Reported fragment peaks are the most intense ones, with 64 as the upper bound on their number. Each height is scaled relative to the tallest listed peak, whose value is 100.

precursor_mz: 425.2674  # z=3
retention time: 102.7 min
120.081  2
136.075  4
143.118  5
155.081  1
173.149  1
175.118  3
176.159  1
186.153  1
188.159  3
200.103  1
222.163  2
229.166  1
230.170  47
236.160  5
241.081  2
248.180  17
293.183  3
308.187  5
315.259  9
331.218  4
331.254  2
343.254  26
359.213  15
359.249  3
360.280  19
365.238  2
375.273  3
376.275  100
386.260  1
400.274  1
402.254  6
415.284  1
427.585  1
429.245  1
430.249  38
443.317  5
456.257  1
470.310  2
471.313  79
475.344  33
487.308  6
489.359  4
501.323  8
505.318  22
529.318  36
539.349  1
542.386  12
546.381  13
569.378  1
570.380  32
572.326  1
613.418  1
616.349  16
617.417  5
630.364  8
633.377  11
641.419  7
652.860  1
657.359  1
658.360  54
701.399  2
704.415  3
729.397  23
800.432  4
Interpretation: [TMT6plex]-IQVAQEK[TMT6plex]
How sure: confident, 98%
Molecular formula: C51[13C]8H102N12[15N]2O16
Matched intensity: 53%
Protein: Serine/threonine-protein kinase 10 (STK10, O94804)
Location: 422-428
Protein's organism: Homo sapiens
Peak annotations: 376.275 y1; 471.313 b2; 230.170 cleaved tag; 570.380 b3; 343.254 b1; 505.318 y2; 616.349 y3-17; 542.386 a3; 633.377 y3; 315.259 a1; 641.419 b4; 487.308 y2-18; 443.317 a2; 308.187 y3-18(2+); 359.249 y1-17; 704.415 y4; 200.103 AQ internal
Looks chimeric with: [TMT6plex]-EAVEAAVK[TMT6plex] (3+, m/z 425.60): 430.249 b2; 475.344 y2; 529.318 b3; 546.381 y3; 617.417 y4; 658.360 b4; 729.397 b5; 800.432 b6

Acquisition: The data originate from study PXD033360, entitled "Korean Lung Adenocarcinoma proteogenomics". Source species: Homo sapiens. Sample details: material: lung tissue; clinical group: never-smoker lung adenocarcinoma without EGFR or ALK alteration; extract: tryptic peptides, high-pH reversed-phase fraction, global proteome; fraction: 3. Protease used: trypsin. Run on Q Exactive, fragmented with HCD.